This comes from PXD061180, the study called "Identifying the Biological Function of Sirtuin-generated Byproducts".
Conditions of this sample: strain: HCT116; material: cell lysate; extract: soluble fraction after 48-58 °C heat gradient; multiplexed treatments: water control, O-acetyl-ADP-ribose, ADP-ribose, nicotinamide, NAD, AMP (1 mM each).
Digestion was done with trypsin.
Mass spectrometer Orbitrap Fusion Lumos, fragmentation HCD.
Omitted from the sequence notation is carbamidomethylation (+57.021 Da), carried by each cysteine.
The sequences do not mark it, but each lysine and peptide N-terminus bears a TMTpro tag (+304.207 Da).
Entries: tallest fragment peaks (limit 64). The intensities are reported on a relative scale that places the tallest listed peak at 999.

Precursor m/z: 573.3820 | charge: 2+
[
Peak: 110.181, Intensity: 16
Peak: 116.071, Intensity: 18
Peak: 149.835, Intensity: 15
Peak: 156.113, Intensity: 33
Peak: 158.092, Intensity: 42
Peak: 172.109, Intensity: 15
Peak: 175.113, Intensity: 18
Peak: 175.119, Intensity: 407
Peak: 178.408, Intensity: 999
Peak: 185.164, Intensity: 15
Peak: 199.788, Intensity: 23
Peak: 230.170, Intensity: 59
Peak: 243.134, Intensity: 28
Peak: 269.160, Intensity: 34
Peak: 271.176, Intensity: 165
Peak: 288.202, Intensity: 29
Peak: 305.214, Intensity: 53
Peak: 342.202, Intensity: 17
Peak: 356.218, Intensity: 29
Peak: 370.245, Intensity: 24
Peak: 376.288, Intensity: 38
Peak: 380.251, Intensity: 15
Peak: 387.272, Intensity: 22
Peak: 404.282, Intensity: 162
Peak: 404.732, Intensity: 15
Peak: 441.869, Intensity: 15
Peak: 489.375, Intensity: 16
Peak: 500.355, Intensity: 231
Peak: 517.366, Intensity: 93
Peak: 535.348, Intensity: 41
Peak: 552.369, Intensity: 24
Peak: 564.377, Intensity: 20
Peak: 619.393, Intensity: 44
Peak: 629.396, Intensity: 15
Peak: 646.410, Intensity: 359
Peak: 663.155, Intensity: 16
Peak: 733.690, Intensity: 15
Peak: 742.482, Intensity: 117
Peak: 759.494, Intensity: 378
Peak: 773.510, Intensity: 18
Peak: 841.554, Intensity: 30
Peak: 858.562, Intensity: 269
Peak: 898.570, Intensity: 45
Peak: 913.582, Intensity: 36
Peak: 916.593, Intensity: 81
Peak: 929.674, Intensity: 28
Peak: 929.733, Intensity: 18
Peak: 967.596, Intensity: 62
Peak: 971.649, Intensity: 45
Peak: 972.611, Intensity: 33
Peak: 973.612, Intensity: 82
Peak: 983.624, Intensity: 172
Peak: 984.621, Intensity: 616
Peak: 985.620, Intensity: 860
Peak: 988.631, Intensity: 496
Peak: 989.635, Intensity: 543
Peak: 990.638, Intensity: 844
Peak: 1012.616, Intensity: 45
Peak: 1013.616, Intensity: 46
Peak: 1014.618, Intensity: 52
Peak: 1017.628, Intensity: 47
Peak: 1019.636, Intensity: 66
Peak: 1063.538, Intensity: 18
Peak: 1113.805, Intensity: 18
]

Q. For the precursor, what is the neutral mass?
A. 1144.749 Da; that is (m/z − 1.00728) times 2.

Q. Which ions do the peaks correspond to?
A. 175.119 is y1+ | 288.202 is y2+ | 387.272 is y3+ | 500.355 is y4+ | 629.396 is y5+ | 742.482 is y6+ | 404.282 is b1+ | 517.366 is b2+ | 646.410 is b3+ | 759.494 is b4+ | 858.562 is b5+ | 971.649 is b6+ | 158.092 is y1-NH3+ | 271.176 is y2-NH3+ | 370.245 is y3-NH3+ | 376.288 is a1+ | 489.375 is a2+ | 564.377 is precursor-H2O++ | 342.202 is int. ELV | 356.218 is int. LEL | 305.214 is intact tag

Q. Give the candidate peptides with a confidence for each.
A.
* VLELVLR (0.99)